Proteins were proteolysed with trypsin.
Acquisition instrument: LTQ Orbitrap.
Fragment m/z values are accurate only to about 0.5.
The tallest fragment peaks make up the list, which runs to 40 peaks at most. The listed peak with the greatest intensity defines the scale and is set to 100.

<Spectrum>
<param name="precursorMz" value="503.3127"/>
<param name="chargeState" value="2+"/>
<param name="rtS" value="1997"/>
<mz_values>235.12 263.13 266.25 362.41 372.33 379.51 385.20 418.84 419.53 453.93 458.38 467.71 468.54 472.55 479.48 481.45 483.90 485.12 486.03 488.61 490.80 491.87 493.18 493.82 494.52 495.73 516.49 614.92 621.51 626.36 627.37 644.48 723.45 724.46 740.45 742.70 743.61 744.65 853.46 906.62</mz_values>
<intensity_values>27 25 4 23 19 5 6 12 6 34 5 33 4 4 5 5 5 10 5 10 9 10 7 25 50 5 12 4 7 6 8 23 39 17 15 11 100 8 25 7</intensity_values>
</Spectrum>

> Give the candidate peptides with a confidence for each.
- VYVQHLLK(+6.02) | 0.99

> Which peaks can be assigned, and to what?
[(235.12, "a2"), (263.13, "b2"), (266.25, "y2"), (362.41, "b3 or y3-NH3"), (372.33, "y6^2"), (379.51, "y3"), (453.93, "y7^2"), (494.52, "p-H2O^2"), (516.49, "y4"), (644.48, "y5"), (723.45, "b6-NH3"), (724.46, "b6-NH3+i"), (740.45, "b6"), (743.61, "y6"), (744.65, "y6+i"), (853.46, "b7"), (906.62, "y7")]

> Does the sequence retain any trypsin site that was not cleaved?
Missed sites: 0.

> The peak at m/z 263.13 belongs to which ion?
What appears at m/z 263.13 is b2, namely the first 2 residues (VY), charge 1+.